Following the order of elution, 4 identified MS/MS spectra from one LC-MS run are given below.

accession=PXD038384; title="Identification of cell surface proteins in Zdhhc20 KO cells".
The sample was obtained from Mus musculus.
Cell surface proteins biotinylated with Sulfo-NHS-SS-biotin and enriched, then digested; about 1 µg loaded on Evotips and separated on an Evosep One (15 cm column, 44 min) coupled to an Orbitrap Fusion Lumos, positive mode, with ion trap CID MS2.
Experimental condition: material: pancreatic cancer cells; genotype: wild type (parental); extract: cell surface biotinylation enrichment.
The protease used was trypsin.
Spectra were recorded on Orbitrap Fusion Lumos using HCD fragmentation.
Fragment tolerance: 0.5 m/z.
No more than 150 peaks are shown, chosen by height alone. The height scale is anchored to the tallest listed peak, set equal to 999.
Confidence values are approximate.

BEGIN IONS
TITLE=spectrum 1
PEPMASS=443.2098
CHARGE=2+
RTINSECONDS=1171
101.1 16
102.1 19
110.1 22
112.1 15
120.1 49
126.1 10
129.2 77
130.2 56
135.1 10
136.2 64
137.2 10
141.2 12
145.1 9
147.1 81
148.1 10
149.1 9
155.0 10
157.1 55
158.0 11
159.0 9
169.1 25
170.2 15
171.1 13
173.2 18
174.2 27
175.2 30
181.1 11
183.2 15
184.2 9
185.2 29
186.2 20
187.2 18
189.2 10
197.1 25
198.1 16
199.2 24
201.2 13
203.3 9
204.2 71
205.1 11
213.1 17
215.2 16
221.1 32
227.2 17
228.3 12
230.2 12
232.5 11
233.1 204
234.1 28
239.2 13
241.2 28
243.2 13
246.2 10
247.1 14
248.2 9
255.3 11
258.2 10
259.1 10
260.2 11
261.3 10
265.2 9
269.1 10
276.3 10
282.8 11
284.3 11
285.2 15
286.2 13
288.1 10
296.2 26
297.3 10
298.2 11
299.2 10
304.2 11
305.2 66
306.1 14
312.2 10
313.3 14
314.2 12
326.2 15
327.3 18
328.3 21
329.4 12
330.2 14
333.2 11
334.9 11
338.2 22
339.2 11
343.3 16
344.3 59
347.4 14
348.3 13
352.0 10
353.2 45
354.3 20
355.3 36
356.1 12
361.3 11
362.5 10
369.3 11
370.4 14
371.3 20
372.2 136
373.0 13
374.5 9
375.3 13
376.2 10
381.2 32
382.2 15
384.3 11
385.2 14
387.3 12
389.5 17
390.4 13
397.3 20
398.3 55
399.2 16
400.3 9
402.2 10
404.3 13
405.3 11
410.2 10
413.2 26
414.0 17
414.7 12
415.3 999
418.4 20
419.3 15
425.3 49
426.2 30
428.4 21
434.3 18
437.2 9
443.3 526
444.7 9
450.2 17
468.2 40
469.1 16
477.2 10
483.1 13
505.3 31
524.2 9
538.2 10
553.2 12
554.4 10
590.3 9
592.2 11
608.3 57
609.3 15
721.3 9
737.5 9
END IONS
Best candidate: ECGKSFSK, probability 90%
Peak annotations: 147.1 -> y(1) | 381.2 -> y(3) | 233.1 -> b(2) | 505.3 -> b(5) | 120.1 -> imm(F)

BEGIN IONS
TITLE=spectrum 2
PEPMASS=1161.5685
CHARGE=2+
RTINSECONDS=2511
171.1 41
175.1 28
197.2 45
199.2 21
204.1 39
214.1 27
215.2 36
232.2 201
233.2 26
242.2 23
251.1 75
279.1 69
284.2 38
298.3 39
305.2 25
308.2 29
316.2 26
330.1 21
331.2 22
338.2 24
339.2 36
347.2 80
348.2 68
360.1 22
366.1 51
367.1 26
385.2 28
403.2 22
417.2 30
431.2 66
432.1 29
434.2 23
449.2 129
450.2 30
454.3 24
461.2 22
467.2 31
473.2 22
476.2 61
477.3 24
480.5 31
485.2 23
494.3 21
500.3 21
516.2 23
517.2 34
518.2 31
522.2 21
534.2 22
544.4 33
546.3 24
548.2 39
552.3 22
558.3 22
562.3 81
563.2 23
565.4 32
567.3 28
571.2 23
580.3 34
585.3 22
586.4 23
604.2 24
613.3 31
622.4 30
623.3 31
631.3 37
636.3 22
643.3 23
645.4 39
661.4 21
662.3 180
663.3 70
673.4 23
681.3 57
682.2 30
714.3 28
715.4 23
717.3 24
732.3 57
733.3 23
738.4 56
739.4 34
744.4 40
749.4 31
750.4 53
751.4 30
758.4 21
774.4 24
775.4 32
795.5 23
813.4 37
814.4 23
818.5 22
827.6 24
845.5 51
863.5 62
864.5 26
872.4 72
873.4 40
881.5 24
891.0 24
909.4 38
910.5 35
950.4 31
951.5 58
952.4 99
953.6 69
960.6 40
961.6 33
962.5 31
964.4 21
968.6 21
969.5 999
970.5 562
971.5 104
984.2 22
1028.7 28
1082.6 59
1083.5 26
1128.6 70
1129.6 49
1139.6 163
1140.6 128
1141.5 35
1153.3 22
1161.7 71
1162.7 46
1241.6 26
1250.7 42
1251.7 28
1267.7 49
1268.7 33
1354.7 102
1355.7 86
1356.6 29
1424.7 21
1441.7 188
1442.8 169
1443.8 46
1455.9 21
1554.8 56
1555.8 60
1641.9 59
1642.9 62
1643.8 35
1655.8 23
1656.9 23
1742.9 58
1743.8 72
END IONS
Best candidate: DYSTLTSLSSQGLPPIWEDGR, probability 99%
Peak annotations: 175.1 -> y(1) | 232.2 -> y(2) | 347.2 -> y(3) | 476.2 -> y(4) | 662.3 -> y(5) | 775.4 -> y(6) | 872.4 -> y(7) | 969.5 -> y(8) | 1082.6 -> y(9) | 1139.6 -> y(10) | 1267.7 -> y(11) | 1354.7 -> y(12) | 1441.7 -> y(13) | 1554.8 -> y(14) | 1641.9 -> y(15) | 1742.9 -> y(16) | 279.1 -> b(2) | 366.1 -> b(3) | 467.2 -> b(4) | 580.3 -> b(5) | 681.3 -> b(6) | 881.5 -> b(8) | 214.1 -> y(2)-H2O | 758.4 -> y(6)-NH3 | 952.4 -> y(8)-NH3 | 1424.7 -> y(13)-NH3 | 449.2 -> b(4)-H2O | 562.3 -> b(5)-H2O | 750.4 -> b(7)-H2O | 863.5 -> b(8)-H2O | 950.4 -> b(9)-H2O | 251.1 -> a(2) | 338.2 -> a(3) | 552.3 -> a(5) | 450.2 -> b(4)-H2O 13C | 477.3 -> y(4) 13C | 563.2 -> b(5)-H2O 13C | 682.2 -> b(6) 13C | 751.4 -> b(7)-H2O 13C | 864.5 -> b(8)-H2O 13C | 873.4 -> y(7) 13C | 953.6 -> y(8)-NH3 13C | 970.5 -> y(8) 13C | 1083.5 -> y(9) 13C | 1140.6 -> y(10) 13C | 1268.7 -> y(11) 13C | 1355.7 -> y(12) 13C | 1442.8 -> y(13) 13C | 1555.8 -> y(14) 13C | 1743.8 -> y(16) 13C

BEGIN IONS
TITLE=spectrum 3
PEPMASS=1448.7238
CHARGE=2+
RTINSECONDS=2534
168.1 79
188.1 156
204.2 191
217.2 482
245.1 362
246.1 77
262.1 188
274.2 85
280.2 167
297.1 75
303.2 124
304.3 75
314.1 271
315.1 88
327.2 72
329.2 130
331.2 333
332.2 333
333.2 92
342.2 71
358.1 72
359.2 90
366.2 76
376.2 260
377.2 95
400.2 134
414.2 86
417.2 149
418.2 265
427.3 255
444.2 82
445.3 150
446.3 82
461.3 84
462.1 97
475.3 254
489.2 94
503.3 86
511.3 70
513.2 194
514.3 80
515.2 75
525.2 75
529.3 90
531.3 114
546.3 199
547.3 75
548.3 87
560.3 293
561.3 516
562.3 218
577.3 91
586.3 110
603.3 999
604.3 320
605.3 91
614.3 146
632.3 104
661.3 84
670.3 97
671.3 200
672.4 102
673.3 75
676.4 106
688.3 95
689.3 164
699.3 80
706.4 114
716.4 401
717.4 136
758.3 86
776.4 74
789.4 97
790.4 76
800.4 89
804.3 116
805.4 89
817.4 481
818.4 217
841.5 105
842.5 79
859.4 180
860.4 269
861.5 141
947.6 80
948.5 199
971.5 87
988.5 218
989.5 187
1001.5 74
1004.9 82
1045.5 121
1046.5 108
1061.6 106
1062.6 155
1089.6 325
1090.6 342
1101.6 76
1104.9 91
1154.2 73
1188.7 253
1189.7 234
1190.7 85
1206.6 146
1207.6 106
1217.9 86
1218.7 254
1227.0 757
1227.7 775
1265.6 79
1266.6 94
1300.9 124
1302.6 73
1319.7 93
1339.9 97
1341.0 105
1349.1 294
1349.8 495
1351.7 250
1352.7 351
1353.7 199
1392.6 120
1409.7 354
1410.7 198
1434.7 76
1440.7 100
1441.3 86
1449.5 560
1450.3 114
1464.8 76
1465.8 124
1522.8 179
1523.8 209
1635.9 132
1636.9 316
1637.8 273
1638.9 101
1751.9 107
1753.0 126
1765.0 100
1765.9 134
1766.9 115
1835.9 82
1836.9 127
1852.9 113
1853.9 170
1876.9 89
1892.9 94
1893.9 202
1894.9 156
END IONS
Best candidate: LSPFPFSIDQEGNIYVTQALDREEK, probability 99%
Peak annotations: 561.3 -> y(4) | 676.4 -> y(5) | 789.4 -> y(6) | 860.4 -> y(7) | 988.5 -> y(8) | 1089.6 -> y(9) | 1188.7 -> y(10) | 1351.7 -> y(11) | 1464.8 -> y(12) | 1635.9 -> y(14) | 1765.0 -> y(15) | 1892.9 -> y(16) | 1227.0 -> y(21)++ | 445.3 -> b(4) | 689.3 -> b(6) | 776.4 -> b(7) | 971.5 -> y(8)-NH3 | 280.2 -> b(3)-H2O | 427.3 -> b(4)-H2O | 525.2 -> b(5)-NH3 | 671.3 -> b(6)-H2O | 758.3 -> b(7)-H2O | 417.2 -> a(4) | 661.3 -> a(6) | 562.3 -> y(4) 13C | 672.4 -> b(6)-H2O 13C | 1189.7 -> y(10) 13C | 1765.9 -> y(15) 13C

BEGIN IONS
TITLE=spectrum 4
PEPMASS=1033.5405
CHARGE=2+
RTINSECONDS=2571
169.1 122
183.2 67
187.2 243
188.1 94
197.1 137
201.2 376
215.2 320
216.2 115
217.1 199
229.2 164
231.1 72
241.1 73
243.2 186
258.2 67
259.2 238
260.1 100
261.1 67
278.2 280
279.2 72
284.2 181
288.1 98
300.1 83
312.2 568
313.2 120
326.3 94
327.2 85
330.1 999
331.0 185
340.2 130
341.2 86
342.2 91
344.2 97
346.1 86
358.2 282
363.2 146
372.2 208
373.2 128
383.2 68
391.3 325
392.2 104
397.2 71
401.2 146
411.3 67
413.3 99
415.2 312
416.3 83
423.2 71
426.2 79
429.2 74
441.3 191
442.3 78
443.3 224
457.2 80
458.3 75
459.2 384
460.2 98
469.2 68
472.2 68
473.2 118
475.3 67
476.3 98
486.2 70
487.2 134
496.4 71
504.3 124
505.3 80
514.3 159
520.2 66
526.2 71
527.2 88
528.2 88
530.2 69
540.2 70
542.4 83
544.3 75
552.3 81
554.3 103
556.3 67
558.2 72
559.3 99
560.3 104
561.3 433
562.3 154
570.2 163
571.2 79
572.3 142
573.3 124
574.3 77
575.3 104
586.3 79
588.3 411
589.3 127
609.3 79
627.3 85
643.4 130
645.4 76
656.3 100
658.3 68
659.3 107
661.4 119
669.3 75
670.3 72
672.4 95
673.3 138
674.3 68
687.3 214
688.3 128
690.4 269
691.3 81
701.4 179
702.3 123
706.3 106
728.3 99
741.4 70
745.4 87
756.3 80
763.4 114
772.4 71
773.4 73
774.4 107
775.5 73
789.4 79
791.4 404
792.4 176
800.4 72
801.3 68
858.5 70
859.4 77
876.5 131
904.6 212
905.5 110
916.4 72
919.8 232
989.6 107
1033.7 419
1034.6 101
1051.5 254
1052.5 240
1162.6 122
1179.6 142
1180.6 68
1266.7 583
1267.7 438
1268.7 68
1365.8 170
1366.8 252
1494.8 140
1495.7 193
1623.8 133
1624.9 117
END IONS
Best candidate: ITDIEEVSQFLTEGIIMK, probability 99%
Peak annotations: 278.2 -> y(2) | 391.3 -> y(3) | 504.3 -> y(4) | 561.3 -> y(5) | 690.4 -> y(6) | 791.4 -> y(7) | 904.6 -> y(8) | 1051.5 -> y(9) | 1179.6 -> y(10) | 1266.7 -> y(11) | 1365.8 -> y(12) | 1494.8 -> y(13) | 1623.8 -> y(14) | 215.2 -> b(2) | 330.1 -> b(3) | 443.3 -> b(4) | 572.3 -> b(5) | 701.4 -> b(6) | 800.4 -> b(7) | 1162.6 -> b(10) | 486.2 -> y(4)-H2O | 672.4 -> y(6)-H2O | 773.4 -> y(7)-H2O | 774.4 -> y(7)-NH3 | 197.1 -> b(2)-H2O | 312.2 -> b(3)-H2O | 426.2 -> b(4)-NH3 | 554.3 -> b(5)-H2O | 187.2 -> a(2) | 415.2 -> a(4) | 673.3 -> a(6) | 772.4 -> a(7) | 859.4 -> a(8) | 392.2 -> y(3) 13C | 562.3 -> y(5) 13C | 691.3 -> y(6) 13C | 792.4 -> y(7) 13C | 905.5 -> y(8) 13C | 1180.6 -> y(10) 13C | 1267.7 -> y(11) 13C | 1624.9 -> y(14) 13C